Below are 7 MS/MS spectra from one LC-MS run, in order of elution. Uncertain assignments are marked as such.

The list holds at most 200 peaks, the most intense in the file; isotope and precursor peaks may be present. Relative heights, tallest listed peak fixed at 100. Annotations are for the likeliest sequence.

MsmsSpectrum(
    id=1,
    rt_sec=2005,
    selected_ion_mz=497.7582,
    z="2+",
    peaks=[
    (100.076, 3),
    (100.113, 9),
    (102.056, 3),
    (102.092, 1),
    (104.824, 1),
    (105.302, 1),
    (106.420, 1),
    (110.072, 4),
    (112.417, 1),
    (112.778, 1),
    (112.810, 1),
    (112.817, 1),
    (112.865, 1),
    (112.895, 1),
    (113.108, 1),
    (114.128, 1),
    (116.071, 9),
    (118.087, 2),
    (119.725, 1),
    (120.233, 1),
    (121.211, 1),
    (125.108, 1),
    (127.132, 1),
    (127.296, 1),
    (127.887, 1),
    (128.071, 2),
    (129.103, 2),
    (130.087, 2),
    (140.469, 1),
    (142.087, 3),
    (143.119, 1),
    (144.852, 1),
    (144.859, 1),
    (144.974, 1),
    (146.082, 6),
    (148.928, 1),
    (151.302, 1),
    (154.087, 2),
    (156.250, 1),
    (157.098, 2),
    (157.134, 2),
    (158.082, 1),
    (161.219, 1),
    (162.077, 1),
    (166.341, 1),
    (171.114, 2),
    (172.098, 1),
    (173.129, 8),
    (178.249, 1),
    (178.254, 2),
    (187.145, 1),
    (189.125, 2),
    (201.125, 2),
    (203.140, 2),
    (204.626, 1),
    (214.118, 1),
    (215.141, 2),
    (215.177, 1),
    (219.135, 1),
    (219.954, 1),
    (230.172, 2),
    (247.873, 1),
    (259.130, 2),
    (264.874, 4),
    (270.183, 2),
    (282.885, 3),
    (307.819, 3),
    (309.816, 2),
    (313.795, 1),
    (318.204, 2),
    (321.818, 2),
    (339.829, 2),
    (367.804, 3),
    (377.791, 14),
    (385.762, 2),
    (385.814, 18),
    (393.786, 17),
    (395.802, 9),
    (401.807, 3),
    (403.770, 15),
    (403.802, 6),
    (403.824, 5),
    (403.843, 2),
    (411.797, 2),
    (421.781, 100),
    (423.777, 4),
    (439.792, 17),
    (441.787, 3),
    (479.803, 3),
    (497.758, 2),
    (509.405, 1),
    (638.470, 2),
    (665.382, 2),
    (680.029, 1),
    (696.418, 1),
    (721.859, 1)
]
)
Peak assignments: nothing assigned
ID: unidentified

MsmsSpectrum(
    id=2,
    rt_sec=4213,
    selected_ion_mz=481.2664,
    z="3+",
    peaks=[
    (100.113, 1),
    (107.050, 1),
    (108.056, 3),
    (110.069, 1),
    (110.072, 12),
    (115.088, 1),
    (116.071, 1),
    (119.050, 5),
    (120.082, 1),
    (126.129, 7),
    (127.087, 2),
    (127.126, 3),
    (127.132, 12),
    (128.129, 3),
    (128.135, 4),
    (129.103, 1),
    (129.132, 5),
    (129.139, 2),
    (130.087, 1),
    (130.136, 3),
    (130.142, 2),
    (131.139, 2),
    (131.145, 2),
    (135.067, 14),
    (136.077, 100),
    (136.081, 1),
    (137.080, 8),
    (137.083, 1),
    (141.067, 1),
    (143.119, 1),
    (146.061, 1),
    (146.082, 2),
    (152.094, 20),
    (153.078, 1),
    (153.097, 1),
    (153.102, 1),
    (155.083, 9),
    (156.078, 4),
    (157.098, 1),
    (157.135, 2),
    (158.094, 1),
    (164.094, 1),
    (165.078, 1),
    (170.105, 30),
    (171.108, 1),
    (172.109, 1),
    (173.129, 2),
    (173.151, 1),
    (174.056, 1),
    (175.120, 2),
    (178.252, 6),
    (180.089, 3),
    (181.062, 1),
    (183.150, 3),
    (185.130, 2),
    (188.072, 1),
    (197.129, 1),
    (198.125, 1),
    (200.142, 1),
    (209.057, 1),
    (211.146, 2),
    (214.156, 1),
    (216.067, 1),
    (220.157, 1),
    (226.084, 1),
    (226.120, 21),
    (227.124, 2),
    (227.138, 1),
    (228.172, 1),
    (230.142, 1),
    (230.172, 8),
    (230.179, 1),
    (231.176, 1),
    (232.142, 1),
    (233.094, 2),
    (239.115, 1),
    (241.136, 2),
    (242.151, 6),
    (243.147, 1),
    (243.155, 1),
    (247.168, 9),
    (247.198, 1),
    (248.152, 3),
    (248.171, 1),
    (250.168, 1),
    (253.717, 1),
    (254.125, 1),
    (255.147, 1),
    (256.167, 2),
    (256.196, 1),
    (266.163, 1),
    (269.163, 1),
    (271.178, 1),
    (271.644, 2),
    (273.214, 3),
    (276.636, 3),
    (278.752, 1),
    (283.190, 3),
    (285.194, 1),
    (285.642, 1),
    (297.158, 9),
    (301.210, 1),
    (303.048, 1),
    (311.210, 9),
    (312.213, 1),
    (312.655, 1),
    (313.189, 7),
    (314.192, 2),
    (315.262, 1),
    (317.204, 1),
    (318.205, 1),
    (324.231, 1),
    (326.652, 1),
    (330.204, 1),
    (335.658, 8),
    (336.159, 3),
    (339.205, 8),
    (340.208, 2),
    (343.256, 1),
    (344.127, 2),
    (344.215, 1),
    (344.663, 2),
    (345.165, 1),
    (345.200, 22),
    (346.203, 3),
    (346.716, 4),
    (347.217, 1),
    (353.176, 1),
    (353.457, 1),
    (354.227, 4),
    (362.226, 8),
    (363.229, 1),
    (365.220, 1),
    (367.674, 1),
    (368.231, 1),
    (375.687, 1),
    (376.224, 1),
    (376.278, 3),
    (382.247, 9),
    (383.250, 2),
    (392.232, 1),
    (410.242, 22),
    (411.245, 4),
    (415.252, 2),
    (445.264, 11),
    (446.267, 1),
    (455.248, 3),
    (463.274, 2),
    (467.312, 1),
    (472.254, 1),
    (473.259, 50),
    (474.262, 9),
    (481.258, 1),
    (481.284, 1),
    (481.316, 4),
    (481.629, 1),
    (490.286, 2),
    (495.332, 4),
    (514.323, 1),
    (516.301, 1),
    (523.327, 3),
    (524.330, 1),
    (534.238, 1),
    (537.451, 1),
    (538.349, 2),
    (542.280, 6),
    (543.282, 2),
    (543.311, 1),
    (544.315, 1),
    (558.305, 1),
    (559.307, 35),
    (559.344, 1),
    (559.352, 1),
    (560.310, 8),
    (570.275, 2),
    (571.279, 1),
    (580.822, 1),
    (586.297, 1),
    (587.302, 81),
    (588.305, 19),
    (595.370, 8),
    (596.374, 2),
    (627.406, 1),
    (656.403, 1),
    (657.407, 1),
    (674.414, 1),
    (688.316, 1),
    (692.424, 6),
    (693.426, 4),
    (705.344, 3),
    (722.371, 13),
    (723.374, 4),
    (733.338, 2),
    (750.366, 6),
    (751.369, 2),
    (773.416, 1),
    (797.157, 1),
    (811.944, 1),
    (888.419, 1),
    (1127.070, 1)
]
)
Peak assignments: nothing assigned
ID: none found

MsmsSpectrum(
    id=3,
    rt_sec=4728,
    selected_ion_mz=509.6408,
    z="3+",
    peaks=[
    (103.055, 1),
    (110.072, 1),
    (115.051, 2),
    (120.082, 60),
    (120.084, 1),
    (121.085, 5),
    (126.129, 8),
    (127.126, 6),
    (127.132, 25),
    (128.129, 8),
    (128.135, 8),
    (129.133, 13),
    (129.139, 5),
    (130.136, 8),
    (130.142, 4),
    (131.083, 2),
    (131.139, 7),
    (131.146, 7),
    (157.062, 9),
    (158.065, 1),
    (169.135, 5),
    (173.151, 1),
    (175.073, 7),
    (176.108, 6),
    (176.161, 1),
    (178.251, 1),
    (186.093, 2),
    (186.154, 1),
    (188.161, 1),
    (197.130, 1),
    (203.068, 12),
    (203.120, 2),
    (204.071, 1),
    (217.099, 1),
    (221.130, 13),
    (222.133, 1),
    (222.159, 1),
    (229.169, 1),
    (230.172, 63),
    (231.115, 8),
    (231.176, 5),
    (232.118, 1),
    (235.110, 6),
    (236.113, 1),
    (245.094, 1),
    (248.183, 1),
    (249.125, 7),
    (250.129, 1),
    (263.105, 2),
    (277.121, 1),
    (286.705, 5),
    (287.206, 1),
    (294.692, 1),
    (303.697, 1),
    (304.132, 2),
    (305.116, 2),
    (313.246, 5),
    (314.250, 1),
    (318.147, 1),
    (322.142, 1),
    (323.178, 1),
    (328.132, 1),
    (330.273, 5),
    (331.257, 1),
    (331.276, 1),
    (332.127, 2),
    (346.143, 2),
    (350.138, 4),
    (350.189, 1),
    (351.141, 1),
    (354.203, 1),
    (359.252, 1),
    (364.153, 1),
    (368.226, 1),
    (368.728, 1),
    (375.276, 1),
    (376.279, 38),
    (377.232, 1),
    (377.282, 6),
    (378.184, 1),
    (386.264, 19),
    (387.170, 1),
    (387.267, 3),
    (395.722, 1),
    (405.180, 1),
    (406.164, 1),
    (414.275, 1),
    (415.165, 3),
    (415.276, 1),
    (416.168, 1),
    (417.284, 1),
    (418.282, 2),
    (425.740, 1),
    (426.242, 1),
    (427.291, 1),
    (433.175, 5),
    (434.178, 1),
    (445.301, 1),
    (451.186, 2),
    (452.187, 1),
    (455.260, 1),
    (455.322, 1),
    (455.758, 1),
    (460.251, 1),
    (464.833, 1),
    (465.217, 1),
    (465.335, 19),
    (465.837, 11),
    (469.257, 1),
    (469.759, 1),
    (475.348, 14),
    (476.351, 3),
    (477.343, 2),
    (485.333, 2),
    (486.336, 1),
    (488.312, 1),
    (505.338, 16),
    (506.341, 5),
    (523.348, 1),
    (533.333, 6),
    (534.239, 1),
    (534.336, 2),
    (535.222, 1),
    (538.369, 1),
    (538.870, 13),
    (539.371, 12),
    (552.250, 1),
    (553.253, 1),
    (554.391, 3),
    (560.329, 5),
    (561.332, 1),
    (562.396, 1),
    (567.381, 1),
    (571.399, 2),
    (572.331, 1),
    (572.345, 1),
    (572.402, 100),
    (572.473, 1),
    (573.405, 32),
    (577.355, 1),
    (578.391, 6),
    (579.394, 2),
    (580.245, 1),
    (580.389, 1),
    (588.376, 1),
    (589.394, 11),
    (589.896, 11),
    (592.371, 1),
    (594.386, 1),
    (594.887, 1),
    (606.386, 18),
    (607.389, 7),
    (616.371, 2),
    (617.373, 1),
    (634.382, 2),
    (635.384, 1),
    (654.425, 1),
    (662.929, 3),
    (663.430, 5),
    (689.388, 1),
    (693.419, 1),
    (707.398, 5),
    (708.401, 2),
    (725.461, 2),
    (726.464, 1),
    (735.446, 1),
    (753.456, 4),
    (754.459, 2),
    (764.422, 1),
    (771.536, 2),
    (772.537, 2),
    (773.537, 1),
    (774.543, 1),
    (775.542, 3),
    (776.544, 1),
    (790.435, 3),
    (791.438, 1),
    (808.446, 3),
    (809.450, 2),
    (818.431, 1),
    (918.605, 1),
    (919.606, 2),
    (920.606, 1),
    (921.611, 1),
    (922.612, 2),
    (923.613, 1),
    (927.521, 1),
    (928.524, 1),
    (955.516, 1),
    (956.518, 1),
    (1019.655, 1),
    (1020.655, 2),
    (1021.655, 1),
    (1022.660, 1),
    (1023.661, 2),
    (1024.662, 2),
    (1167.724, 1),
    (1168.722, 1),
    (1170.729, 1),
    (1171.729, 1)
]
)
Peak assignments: nothing assigned
ID: no confident match

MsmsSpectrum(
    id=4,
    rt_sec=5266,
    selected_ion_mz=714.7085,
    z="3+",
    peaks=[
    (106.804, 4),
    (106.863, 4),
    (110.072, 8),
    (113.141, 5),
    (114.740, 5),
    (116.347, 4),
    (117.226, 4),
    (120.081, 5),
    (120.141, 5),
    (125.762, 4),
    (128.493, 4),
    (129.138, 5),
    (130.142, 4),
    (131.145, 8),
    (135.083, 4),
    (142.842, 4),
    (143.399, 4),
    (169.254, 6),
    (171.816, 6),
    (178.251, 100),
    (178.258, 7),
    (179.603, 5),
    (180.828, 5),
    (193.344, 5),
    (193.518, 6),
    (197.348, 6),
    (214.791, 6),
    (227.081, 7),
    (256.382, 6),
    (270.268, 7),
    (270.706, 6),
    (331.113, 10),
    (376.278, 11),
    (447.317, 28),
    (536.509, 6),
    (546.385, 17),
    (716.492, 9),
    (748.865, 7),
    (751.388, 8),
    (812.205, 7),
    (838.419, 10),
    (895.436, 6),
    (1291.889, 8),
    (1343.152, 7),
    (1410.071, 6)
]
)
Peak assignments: nothing assigned
ID: no peptide assigned

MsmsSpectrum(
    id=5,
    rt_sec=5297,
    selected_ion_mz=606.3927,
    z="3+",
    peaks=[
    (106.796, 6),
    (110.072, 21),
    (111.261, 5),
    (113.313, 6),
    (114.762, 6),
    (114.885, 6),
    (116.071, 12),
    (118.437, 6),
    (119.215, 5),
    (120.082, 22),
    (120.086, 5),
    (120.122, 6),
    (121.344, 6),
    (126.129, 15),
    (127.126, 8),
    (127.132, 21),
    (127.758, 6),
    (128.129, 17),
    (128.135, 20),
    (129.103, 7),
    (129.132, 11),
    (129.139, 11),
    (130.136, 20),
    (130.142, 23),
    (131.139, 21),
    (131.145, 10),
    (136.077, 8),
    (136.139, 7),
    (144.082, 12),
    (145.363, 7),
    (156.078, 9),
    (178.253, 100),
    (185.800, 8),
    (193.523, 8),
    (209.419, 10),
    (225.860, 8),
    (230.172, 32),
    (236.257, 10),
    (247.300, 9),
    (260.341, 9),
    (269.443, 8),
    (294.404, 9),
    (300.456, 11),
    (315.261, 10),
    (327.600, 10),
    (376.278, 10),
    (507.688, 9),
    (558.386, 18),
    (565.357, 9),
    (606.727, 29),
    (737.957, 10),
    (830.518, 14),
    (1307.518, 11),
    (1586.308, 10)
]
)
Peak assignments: nothing assigned
ID: unidentified

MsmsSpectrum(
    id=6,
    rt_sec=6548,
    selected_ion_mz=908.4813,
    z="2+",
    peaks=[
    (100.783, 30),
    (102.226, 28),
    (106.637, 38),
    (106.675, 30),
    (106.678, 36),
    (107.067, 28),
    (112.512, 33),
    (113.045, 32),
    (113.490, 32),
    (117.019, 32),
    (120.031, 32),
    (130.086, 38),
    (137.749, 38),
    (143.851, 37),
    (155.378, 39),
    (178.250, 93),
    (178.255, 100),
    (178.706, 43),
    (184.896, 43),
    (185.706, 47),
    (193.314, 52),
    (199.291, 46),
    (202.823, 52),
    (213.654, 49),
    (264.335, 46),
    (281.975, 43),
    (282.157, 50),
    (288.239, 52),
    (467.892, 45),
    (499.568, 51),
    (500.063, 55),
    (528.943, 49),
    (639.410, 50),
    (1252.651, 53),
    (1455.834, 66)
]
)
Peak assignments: nothing assigned
ID: unknown

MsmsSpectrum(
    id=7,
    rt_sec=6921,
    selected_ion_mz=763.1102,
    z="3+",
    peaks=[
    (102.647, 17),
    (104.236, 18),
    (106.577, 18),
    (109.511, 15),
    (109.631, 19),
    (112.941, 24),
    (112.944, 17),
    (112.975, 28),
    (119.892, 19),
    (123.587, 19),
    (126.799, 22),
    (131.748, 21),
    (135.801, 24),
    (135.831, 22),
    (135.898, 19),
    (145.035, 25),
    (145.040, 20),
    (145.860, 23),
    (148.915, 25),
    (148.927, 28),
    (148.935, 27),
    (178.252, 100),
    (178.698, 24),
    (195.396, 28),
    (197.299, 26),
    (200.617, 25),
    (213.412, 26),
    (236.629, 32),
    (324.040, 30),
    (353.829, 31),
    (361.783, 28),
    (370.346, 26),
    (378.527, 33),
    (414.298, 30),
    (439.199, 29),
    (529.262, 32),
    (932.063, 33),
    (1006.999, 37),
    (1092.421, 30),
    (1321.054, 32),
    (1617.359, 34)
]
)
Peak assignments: nothing assigned
ID: no reliable match

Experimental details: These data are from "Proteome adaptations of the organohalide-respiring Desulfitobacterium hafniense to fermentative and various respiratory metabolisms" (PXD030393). In terms of species, the sample is from Desulfitobacterium hafniense DCB-2. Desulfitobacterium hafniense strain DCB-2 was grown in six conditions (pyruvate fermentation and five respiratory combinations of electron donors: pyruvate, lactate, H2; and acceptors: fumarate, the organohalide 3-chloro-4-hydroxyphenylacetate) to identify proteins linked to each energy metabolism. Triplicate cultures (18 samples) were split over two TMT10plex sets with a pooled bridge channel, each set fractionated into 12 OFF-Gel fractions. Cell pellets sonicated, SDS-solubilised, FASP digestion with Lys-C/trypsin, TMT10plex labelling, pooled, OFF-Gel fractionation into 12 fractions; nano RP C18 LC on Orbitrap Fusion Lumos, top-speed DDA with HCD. Conditions of this sample: strain: DCB-2; material: cells; extract: OFF-Gel peptide fraction; fraction: 10. Digested with trypsin. Fragmentation: HCD; instrument: Orbitrap Fusion Lumos.